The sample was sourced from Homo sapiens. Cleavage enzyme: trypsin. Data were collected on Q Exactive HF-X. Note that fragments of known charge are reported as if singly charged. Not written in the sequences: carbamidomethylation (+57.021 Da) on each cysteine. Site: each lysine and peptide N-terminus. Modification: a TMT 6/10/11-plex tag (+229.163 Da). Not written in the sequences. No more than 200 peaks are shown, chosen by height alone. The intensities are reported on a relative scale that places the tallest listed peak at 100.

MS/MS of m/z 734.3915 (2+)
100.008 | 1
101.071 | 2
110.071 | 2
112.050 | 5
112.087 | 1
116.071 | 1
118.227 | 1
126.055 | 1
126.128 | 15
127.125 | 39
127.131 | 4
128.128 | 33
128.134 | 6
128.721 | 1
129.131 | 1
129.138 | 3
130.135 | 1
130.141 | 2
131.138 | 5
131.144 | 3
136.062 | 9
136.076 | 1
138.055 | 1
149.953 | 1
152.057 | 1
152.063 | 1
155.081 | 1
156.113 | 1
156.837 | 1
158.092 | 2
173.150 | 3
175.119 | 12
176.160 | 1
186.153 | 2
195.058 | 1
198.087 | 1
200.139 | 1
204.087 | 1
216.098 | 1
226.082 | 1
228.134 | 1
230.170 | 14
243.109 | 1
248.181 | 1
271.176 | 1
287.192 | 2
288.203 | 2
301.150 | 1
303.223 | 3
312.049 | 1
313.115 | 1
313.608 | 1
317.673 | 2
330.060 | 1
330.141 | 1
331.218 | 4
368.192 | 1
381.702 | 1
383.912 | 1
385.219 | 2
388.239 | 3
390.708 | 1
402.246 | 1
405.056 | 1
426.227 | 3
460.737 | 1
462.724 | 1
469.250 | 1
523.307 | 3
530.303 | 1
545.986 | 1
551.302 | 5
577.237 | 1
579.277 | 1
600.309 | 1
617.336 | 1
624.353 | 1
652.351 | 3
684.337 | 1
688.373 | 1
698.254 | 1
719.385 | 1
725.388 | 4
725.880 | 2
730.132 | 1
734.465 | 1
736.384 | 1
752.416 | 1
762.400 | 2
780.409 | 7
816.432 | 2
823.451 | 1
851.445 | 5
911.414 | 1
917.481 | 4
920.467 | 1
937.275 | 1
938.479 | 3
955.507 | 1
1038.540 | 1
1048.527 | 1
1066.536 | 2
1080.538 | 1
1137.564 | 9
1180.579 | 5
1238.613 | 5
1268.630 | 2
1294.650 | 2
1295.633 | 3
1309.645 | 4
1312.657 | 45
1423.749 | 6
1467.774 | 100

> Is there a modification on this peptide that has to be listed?
No, none to report.

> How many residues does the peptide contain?
Number of residues: 11.

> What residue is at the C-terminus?
Arginine (R).

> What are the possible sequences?
TGYTQASQNIR (prob. 99%)

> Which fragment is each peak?
mz,ion
175.119,y1
288.203,y2
402.246,y3
530.303,y4
617.336,y5
688.373,y6
816.432,y7
917.481,y8
1080.538,y9
1137.564,y10
331.218,b1
388.239,b2
551.302,b3
652.351,b4
780.409,b5
851.445,b6
938.479,b7
1066.536,b8
1180.579,b9
158.092,y1-NH3
271.176,y2-NH3
385.219,y3-NH3
600.309,y5-NH3
762.400,b5-H2O
920.467,b7-H2O
1048.527,b8-H2O
303.223,a1
523.307,a3
624.353,a4
752.416,a5
823.451,a6
1038.540,a8
725.388,prec-H2O^2
725.880,prec-NH3^2
1467.774,prec
301.150,internal-TQA
330.141,internal-SQN
101.071,imm. Q
112.087,imm. R-NH3
136.076,imm. Y
230.170,intact tag
126.128,tag reporter
127.125,tag reporter
127.131,tag reporter
128.128,tag reporter
128.134,tag reporter
129.131,tag reporter
129.138,tag reporter
130.135,tag reporter
130.141,tag reporter
131.138,tag reporter
131.144,tag reporter